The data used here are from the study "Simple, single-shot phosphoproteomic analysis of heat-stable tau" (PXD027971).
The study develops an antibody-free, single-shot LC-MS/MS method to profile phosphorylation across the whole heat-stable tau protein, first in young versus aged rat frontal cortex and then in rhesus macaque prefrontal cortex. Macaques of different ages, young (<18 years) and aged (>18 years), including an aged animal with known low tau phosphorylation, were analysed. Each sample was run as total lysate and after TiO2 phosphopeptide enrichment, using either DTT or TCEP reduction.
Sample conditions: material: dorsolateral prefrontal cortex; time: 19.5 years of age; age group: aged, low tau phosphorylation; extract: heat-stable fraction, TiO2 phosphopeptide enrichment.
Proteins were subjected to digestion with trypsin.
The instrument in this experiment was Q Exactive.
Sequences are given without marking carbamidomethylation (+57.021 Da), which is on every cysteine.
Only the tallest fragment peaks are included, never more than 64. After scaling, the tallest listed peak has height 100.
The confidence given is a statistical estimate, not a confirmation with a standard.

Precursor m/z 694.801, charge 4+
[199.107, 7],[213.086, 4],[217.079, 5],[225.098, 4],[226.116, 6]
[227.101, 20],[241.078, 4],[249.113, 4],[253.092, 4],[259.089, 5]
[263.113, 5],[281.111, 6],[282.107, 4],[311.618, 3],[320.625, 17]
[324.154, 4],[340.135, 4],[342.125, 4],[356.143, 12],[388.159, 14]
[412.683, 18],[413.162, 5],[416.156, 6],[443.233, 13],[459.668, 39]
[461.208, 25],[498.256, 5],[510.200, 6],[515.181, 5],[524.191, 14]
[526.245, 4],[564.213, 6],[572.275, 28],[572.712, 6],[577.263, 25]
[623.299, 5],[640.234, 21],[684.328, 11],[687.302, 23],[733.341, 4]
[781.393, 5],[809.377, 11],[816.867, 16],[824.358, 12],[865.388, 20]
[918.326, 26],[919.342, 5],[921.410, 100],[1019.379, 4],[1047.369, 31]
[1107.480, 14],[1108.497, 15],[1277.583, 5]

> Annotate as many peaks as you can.
443.233: y5 | 572.275: y6 | 687.302: y7 | 824.358: y8 | 412.683: y8++ | 921.410: y9 | 461.208: y9++ | 1107.480: y10 | 1277.583: y12 | 816.867: y15++ | 865.388: y16++ | 577.263: y16+++ | 225.098: b2 | 388.159: b3 | 263.113: b4++ | 640.234: b5 | 320.625: b5++ | 918.326: b7 | 459.668: b7++ | 1047.369: b8 | 524.191: b8++ | 572.712: b9++ | 311.618: b5-H2O++ | 515.181: b8-H2O++ | 1019.379: a8 | 199.107: int EP-CO | 227.101: int EP | 241.078: int EE-H2O | 253.092: int HD | 259.089: int EE | 324.154: int EPP | 342.125: int DEP | 356.143: int PEE | 413.162: int PEEG | 416.156: int YHD | 526.245: int PEEGL | 623.299: int PPEEGL

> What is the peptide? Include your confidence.
HSYHDYDEPPEEGLWPHDEGGPGR (confidence 90%)

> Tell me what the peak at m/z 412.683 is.
m/z 412.683 is identified as y8++, representing the last 8 residues (HDEGGPGR), charge 2+.

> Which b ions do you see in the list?
b2, b3, b4, b5, b7, b8 and b9.